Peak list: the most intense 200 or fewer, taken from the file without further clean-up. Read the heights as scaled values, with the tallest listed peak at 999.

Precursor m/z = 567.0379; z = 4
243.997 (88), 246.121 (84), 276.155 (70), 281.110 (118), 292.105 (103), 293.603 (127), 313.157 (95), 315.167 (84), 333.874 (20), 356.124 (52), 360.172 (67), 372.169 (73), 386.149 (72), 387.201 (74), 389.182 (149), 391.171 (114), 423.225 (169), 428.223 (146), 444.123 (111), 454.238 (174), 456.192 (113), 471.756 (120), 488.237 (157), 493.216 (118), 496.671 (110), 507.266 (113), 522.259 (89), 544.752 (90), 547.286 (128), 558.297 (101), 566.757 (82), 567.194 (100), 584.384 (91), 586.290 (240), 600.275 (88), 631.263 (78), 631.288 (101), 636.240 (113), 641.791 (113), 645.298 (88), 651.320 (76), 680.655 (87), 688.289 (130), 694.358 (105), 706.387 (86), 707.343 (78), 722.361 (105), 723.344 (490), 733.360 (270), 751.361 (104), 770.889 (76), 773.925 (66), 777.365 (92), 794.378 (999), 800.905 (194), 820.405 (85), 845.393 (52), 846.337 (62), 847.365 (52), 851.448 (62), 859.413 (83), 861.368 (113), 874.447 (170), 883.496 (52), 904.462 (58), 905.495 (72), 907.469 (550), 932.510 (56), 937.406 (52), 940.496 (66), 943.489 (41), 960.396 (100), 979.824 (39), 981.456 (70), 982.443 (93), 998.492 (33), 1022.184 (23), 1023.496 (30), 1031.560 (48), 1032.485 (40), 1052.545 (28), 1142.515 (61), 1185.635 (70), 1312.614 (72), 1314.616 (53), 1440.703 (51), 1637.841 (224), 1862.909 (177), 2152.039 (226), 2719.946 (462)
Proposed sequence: IIC[Carbamidomethyl]NQPVKKGFC[Carbamidomethyl]SFTFYR (prob. 90%)
Mods: carbamidomethylation on C3 and carbamidomethylation on C12
Elemental formula: C104H157N27O26S2
Monoisotopic mass: 2264.1235 Da
Cleavages seen: 7 of 17
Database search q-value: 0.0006
Observed mass: 2264.122 Da
Ions assigned: 387.201 [b_3], 586.290 [y_4], 733.360 [y_5], 820.405 [y_6], 874.447 [y_14-NH3(2+)], 1312.614 [y_10], 1440.703 [y_11], 2152.039 [y_17]

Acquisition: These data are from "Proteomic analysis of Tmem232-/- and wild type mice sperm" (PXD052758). Source species: Mus musculus. Sperm lysed in 8 M urea with protease inhibitors, sonicated, BCA-quantified, trypsin-digested, TMT-labelled; UPLC coupled to timsTOF Pro; MaxQuant search against UniProt mouse. The sample: material: sperm from caudal epididymis; time: 8 weeks old; multiplexed genotypes: Tmem232 knockout and wild type. Protease used: trypsin. Acquired on timsTOF Pro. The software merged each recognised isotope cluster into one peak at charge 1.